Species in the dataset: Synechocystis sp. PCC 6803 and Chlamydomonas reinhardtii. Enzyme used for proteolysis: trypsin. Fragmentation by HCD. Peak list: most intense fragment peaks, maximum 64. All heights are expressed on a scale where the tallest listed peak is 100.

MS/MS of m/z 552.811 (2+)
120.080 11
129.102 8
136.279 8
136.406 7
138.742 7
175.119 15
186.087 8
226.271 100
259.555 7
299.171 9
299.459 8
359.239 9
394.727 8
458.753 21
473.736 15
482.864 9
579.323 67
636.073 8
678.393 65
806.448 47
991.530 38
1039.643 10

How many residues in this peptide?
Length: 10 residues.

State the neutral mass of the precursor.
The value is 1103.607 Da, the product of (m/z − 1.00728) and 2.

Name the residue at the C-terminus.
Arginine, i.e. R.

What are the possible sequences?
IGQQVGYAIR (very strong)

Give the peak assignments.
y5 579.323, y6 678.393, y7 806.448, y9 991.530, y1 175.119, b3 299.171, y3 359.239, internal GQ 186.087